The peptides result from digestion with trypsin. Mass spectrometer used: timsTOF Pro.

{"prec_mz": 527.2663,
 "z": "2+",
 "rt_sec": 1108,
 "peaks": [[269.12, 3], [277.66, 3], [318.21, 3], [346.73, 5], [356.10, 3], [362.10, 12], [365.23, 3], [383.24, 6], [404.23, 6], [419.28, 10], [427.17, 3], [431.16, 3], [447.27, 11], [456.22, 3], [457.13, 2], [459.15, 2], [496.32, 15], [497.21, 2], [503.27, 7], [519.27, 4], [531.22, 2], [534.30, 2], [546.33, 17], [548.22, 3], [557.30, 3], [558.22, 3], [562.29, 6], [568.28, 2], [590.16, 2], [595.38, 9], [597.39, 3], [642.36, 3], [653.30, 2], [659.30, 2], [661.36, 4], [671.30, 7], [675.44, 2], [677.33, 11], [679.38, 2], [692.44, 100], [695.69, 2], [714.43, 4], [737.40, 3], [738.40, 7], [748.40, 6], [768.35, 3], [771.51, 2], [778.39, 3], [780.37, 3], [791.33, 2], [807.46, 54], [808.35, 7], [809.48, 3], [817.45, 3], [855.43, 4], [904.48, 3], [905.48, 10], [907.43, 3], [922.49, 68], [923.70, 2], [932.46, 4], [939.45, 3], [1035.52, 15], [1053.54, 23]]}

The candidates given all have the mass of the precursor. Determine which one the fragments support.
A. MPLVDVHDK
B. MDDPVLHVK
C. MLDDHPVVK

Candidate B. Matched fragment ions of the b and y series: 2 for A, 14 for B and 3 for C.

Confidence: 0.99
Peaks accounted for: 346.73 y_6²⁺, 362.10 b_3, 365.23 y_3-H2O, 383.24 y_3, 404.23 y_7²⁺, 427.17 DDPV internal, 447.27 PVLH internal, 459.15 b_4, 496.32 y_4, 546.33 PVLHV internal, 558.22 b_5, 595.38 y_5, 653.30 b_6-H2O, 671.30 b_6, 692.44 y_6, 807.46 y_7, 808.35 b_7, 904.48 y_8-H2O, 905.48 y_8-NH3, 907.43 b_8, 922.49 y_8